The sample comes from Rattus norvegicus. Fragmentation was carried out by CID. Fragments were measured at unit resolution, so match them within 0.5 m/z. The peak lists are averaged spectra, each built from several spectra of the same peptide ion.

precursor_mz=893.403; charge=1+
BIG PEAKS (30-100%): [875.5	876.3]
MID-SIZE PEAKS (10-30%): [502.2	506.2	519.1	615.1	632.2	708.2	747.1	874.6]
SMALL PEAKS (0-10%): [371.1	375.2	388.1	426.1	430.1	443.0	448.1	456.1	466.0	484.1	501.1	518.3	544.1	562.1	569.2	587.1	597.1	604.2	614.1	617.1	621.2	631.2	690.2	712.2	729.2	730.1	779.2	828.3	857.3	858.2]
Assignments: {"506.2": "y4+", "708.2": "y6+", "519.1": "b5+", "632.2": "b6+", "747.1": "b7+", "501.1": "b5-H2O+", "614.1": "b6-H2O+", "875.5": "p-H2O+", "876.3": "p-NH3+"}
Suggested sequence: NASDMIDK, 0.99
Molecular formula: C35H60N10O15S | Explained intensity: 61% | Taxon: Rattus norvegicus